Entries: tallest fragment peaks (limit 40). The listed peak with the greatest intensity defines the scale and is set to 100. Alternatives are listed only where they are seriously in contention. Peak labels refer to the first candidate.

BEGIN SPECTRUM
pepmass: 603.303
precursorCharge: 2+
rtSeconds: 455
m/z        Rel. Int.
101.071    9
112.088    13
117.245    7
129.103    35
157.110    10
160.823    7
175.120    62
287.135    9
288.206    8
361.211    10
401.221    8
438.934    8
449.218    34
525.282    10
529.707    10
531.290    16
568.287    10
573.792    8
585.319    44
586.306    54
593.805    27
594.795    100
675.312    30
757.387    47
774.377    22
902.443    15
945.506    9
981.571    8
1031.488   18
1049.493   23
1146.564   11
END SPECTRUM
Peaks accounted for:
y1+: 175.120
y6+: 757.387
b3+: 449.218
b5+: 675.312
y8+: 1049.493
b6+: 774.377
b8+: 1031.488
y4+: 531.290
b7+: 902.443
imm. R-NH3: 112.088
y1-H2O+: 157.110
imm. Q: 101.071
y2-NH3+: 287.135
Ranking:
1. RYEPEVQER, probability 0.99
Chemical formula: C51H80N16O18
Calculated mass: 1204.5836 Da
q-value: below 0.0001
Measured neutral mass: 1204.591 Da

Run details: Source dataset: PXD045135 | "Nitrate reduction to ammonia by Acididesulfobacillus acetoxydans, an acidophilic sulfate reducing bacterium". Sample source (organism): Acididesulfobacillus acetoxydans. The proteins underwent trypsin digestion. Acquisition: HCD on Orbitrap Exploris 480.